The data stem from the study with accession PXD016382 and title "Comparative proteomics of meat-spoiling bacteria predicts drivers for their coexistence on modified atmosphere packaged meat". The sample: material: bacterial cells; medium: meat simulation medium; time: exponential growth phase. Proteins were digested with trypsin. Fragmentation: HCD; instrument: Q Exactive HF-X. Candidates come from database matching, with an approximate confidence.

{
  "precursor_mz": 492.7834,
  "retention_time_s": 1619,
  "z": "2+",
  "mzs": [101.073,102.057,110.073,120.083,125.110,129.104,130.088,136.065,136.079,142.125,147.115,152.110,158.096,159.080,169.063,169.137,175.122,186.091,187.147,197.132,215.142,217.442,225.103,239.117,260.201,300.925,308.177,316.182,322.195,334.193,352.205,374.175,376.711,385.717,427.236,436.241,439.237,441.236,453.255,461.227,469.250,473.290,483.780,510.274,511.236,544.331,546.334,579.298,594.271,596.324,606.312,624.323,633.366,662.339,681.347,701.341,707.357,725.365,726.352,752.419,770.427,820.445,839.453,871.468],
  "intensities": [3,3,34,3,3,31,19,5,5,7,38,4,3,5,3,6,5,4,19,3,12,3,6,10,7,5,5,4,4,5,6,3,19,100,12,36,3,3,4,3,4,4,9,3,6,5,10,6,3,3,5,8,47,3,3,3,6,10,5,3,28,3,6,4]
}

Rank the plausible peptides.
LTHSANTLK (confidence 0.99)

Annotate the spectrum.
110.07: imm. H; 129.10: y1-H2O; 130.09: y1-NH3; 147.12: y1; 158.10: internal AN-CO; 159.08: internal SA; 186.09: internal AN; 187.15: a2; 197.13: b2-H2O; 215.14: b2; 225.10: internal HS; 239.12: internal TH; 260.20: y2; 334.19: b3-H2O; 352.21: b3; 374.18: internal SANT; 376.71: y7-H2O++; 385.72: y7++; 427.24: y8-H2O++; 436.24: y8++; 439.24: b4; 483.78: parent-H2O++; 510.27: b5; 546.33: y5; 596.32: a6; 606.31: b6-H2O; 624.32: b6; 633.37: y6; 707.36: b7-H2O; 725.37: b7; 752.42: y7-H2O; 770.43: y7; 820.45: b8-H2O; 871.47: y8

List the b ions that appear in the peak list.
b2, b3, b4, b5, b6 and b7.

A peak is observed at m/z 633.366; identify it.
m/z 633.366 is y6: the last 6 residues (SANTLK), charge 1+.

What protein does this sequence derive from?
L-lactate dehydrogenase (ldhL, A0A2X0QLU9, Brochothrix thermosphacta), residues 297 to 305.

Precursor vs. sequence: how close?
m/z (calc) = 492.7773; error = +12.4 ppm.